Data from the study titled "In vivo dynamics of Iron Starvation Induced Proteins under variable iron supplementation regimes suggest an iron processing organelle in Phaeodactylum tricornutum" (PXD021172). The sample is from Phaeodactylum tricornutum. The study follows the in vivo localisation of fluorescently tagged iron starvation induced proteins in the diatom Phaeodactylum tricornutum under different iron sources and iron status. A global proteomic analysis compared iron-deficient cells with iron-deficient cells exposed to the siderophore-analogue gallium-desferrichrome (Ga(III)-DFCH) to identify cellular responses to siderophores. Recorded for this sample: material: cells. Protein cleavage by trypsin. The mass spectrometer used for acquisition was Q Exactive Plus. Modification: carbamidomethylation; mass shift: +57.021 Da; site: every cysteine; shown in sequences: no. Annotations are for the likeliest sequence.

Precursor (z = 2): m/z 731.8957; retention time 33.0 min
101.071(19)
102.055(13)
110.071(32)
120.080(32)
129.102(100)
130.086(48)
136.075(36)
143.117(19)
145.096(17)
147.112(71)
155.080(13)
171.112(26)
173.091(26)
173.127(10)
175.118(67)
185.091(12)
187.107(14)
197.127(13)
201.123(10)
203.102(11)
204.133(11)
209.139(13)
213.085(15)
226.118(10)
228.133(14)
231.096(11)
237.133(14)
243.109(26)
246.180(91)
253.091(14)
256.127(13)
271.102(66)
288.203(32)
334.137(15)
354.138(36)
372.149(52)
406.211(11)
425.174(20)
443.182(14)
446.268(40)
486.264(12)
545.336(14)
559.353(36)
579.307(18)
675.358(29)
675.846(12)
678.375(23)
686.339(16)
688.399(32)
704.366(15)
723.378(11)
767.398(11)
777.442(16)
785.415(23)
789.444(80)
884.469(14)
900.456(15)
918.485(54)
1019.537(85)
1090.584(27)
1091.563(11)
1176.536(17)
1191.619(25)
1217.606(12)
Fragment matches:
y1+ +K 147.112
y2+ +V 246.180
y5+ +FAD 579.307
y6+ +V 678.375
y7+ +V 777.442
y13++ 675.358
b2+ +IG 171.112
b7+ 686.339
b8+ +V 785.415
b9+ +V 884.469
b12+ +FAD 1217.606
y1-H2O+ 129.102
y1-NH3+ 130.086
b8-H2O+ 767.398
a2+ 143.117
precursor-NH3++ 723.378
internal FAD 334.137
F immonium 120.080
Match: IGSDANKVVFADVK [very strong, 99%]
PTMs: none
Elemental formula: C65H107N17O21
Error: -4.0 ppm
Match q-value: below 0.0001
Stretches of unproven order: S3-K7, F10-D12